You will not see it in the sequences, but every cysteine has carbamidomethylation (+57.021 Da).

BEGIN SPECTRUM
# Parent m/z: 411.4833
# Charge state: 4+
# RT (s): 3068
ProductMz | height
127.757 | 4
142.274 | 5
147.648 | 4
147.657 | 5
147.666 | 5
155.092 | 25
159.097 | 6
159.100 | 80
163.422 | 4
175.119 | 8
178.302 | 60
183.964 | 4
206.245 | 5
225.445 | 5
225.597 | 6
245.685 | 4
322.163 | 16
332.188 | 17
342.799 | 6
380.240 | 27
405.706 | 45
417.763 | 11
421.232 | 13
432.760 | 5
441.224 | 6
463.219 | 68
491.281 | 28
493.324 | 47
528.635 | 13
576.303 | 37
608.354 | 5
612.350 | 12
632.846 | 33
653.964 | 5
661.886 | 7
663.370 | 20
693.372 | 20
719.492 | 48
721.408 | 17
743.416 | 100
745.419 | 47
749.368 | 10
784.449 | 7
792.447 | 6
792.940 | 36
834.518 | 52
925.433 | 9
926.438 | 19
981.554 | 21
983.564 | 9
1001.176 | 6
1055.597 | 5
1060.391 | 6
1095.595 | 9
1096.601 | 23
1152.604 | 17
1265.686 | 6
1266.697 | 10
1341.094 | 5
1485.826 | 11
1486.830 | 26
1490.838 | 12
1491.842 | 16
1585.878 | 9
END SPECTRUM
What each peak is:
- y1 +R, 175.119
- z1 +R, 159.100
- z2 +Y, 322.163
- z3 +V, 421.232
- z5 +NK, 663.370
- z5^2, 332.188
- z6^2 +M[Oxidation], 405.706
- z7 +D, 925.433
- z7^2, 463.219
- z9^2 +LI, 576.303
- z10^2 +L, 632.846
- z12^2 +KP, 745.419
- c1 +H, 155.092
- c3 +KP, 380.240
- c4 +L, 493.324
- c6 +LI, 719.492
- c7 +D, 834.518
- c7^2, 417.763
- c8 +M[Oxidation], 981.554
- c8^2, 491.281
- c9 +N, 1095.595
- c10^2 +K, 612.350
- c11^2 +V, 661.886
- c12 +Y, 1485.826
- c12^2, 743.416
- z7+H, 926.438
- z9+H, 1152.604
- z10+H, 1265.686
- z12+H, 1490.838
- z10+H 13C, 1266.697
- z12+H 13C, 1491.842
Leading candidate: HKPLLIDM[Oxidation]NKVYR
P(correct): 99%
Next best: nothing close
Mods: oxidation on M8; Calculated mass: 1641.9025 Da; Share of listed intensity explained: 72%; Bonds covered: 10 of 12; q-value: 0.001; Neutral mass: 1641.904 Da; Residues the ladder does not order: K2-P3

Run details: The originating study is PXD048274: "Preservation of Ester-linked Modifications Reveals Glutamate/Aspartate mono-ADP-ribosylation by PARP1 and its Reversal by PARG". organism=Homo sapiens. The study develops sample preparation that preserves labile ester-linked modifications to detect aspartate/glutamate mono-ADP-ribosylation by PARP1 and its removal by PARG. These runs are mono-ADP-ribose peptide enrichments (AbD43647 antibody) from H2O2-treated HPF1 knockout U2OS cells, prepared as whole cell lysate or nuclear soluble fraction and acquired with HCD- or ETD-based methods. Conditions of this sample: strain: U2OS; material: cells; genotype: HPF1 knockout; treatment: hydrogen peroxide; dose: 2 mM; time: 10 min; extract: whole cell lysate, mono-ADP-ribose peptide enrichment. Enzyme used for proteolysis: trypsin. Recorded with ETD fragmentation (instrument: Orbitrap Fusion Lumos).